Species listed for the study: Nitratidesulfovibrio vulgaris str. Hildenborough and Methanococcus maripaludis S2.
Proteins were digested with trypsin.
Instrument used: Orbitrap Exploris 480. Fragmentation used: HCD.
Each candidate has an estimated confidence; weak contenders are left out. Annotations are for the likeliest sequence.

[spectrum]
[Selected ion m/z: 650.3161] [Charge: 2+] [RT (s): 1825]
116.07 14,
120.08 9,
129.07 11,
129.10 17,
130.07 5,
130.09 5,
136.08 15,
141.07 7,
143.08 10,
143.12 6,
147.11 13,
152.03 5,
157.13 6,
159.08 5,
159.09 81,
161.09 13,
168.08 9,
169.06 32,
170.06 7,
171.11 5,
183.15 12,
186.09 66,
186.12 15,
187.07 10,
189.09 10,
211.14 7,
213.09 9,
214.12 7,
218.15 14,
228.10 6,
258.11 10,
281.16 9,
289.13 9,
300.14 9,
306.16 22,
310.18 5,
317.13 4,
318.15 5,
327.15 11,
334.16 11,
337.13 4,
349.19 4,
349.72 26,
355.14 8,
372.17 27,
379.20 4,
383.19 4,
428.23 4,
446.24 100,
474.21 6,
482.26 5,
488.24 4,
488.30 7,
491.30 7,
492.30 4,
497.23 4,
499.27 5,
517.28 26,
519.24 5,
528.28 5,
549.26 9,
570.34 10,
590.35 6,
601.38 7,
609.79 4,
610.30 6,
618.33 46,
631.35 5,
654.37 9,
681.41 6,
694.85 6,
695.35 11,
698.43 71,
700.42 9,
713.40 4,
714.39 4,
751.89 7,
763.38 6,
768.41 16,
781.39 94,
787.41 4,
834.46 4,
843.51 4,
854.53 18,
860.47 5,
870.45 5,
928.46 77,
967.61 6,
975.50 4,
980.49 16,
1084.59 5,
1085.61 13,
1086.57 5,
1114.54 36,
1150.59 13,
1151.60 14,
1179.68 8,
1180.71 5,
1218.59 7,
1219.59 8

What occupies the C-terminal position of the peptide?
K (lysine).

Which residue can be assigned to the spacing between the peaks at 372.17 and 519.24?
The match is phenylalanine (F): gap 147.07, residue mass 147.07.

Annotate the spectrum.
y1 147.11 | y2 218.15 | y3 349.19 | y4 446.24 | y5 517.28 | y6 618.33 | y7 781.39 | y8 928.46 | y9 1114.54 | b2 186.09 | b3 372.17 | b4 519.24 | y1-18 129.10 | y1-17 130.09 | y4-18 428.23 | y7-18 763.38 | y9-17(2+) 549.26 | b2-18 168.08 | b2-17 169.06 | b3-17 355.14 | internal APM 300.14 | internal WF-28 306.16 | internal WF 334.16 | immonium F 120.08 | immonium Y 136.08 | immonium W 159.09

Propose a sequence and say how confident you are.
{"GQWFYTAPMAK": "firm"}
Probably co-isolated: STGEAIGIDQDFGKAFYK, 3+, precursor 649.66. Ions: b2 189.09 | y2 310.18 | y4 528.28 | y6 713.40 | y7 860.47 | y8 975.50 | y10 1218.59